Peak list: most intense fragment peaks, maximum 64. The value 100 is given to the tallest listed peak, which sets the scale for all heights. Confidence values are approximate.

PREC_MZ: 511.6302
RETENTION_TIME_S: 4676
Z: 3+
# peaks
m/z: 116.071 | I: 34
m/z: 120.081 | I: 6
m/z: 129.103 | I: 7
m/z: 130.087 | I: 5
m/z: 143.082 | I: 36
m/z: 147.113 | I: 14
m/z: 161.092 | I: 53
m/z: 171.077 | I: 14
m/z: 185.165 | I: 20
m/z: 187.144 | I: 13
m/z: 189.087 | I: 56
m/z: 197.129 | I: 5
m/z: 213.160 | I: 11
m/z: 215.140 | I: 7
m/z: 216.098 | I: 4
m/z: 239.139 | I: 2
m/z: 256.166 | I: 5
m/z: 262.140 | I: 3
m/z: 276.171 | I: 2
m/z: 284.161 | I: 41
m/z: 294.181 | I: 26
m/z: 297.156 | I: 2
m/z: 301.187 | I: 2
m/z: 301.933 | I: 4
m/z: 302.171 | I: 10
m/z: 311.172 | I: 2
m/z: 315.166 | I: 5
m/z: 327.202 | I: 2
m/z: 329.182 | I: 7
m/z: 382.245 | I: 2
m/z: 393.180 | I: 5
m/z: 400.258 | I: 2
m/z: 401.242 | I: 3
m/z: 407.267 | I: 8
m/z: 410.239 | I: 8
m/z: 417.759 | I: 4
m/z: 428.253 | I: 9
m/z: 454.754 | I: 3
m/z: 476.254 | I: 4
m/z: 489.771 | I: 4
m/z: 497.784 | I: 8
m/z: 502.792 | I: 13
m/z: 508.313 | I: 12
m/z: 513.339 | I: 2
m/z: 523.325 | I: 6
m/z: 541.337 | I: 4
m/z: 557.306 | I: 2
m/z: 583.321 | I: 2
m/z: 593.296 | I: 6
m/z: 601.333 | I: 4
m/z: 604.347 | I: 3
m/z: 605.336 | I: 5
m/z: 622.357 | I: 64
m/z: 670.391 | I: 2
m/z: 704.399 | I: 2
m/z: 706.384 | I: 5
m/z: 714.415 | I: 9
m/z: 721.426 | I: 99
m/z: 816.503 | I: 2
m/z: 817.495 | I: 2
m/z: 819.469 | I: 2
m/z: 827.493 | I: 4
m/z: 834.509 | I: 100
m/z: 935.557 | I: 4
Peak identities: y1 = 147.113; b6 = 714.415; y7++ = 410.239; y1-H2O = 129.103; y5 = 593.296; y6 = 706.384; y1-NH3 = 130.087; y3 = 393.180; b5 = 601.333; b7 = 827.493; y2 = 262.140; y7 = 819.469; y5++ = 297.156; b5-H2O = 583.321
Putative peptide: LRETTIIITVMDK, very likely, 90%
Chemical formula: C67H121N17O21S
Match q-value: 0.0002
Protein match: Synaptotagmin-7 (Syt7, Q9R0N7)
Position in protein: 346-358
Taxon: Mus musculus
Observed mass: 1531.869 Da
Probable co-eluting peptide: STLVNTLFK (2+), giving b2 = 189.087; y2 = 294.181; b3 = 302.171; b4 = 401.242; y3 = 407.267; y4 = 508.313; y5 = 622.357; y6 = 721.426; y7 = 834.509; y8 = 935.557

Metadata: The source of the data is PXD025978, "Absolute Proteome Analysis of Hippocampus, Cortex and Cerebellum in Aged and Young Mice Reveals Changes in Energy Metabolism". Organism: Mus musculus. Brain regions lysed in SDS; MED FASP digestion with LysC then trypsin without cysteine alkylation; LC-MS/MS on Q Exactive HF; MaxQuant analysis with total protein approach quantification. Cleaved with trypsin. The mass spectrometer used was Q Exactive HF, with HCD as the fragmentation method.